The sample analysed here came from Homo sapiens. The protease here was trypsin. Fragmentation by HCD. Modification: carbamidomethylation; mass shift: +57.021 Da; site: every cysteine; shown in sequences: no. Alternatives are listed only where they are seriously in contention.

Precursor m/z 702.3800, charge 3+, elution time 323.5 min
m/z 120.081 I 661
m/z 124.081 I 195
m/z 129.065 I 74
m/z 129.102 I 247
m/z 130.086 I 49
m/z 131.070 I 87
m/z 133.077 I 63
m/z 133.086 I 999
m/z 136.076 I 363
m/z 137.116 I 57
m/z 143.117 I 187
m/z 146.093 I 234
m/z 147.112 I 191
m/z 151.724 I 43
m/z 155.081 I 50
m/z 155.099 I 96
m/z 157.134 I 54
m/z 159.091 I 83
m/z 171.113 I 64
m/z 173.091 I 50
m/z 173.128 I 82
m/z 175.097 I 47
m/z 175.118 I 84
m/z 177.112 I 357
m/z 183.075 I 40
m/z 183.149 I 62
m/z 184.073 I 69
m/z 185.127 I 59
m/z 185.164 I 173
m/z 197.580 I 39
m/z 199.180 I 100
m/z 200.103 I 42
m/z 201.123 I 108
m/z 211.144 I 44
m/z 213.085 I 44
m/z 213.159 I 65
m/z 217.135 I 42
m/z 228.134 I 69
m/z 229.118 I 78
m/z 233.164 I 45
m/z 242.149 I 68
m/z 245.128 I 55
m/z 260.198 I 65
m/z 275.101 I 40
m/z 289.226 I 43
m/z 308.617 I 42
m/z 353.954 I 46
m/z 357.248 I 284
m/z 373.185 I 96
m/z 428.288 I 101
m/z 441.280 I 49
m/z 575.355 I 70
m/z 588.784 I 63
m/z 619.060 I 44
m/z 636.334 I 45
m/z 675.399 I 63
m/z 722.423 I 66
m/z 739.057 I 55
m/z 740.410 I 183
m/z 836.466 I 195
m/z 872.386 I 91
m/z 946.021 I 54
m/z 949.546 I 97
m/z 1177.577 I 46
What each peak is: Imm-F (120.081); y1-H2O (129.102); y1-NH3 (130.086); a2 (143.117); y1 (147.112); b2 (171.113); y2 (260.198); y3 (357.248); internal PFQ (373.185); y4 (428.288); y5 (575.355); y6 (722.423); y7 (836.466); y8 (949.546)
Proposed peptide: GLPFQANAQDIINFFAPLK at M+1, 0.85
Mods: none; Molecular formula: C100H150N24O26; Calculated monoisotopic mass: 2103.1153 Da; Matched intensity: 32%; Cleavages seen: 9 of 18; Protein's organism: Homo sapiens; Stretches of unproven order: G1-L2, P3-I11